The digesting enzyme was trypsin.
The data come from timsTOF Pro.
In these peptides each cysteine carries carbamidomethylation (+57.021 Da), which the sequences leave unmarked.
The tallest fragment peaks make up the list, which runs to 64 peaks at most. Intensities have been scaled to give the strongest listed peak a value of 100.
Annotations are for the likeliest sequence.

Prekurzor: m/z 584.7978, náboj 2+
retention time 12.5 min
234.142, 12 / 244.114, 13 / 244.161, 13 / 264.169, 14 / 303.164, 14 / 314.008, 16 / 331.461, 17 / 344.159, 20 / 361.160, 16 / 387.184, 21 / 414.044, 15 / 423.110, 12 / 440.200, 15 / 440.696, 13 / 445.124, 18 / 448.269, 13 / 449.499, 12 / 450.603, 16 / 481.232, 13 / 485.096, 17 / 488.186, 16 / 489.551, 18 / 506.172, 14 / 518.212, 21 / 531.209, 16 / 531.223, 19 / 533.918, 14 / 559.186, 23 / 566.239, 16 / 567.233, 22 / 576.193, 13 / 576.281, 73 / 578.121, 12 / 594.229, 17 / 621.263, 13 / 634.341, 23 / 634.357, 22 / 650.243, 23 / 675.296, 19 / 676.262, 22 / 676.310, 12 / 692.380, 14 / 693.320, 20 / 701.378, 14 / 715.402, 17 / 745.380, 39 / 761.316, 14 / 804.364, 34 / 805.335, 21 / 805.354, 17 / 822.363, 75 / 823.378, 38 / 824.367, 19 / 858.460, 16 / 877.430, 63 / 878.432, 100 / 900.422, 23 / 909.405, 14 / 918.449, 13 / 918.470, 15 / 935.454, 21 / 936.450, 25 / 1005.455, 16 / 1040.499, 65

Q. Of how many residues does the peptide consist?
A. Peptide length = 9 residues.

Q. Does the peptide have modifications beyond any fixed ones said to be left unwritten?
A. Negative.

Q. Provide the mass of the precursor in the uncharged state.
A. By the relation M = (m/z − 1.00728) × 2, M is 1167.581 Da.

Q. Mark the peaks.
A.
y2 +SK 234.142
y4 +TI 448.269
y5 +W 634.357
y7 +DQ 877.430
y8 +Y 1040.499
b5++ 361.160
b6 +T 822.363
b7 +I 935.454
y6-NH3 745.380
b4-NH3 518.212
b6-H2O 804.364
b6-NH3 805.354
b7-NH3 918.449
b8-NH3 1005.455
a2 264.169
precursor-NH3++ 576.281
internal DQWT 531.209

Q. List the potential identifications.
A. KYDQWTISK - 0.99

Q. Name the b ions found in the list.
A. b5, b6 and b7.

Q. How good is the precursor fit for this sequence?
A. The mass error is -9.7 ppm, as the calculated m/z is 584.8035.

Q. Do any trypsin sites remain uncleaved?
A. 1 left uncut: after K1.

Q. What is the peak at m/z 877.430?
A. m/z 877.430 is due to y7, that is, the last 7 residues (DQWTISK), charge 1+.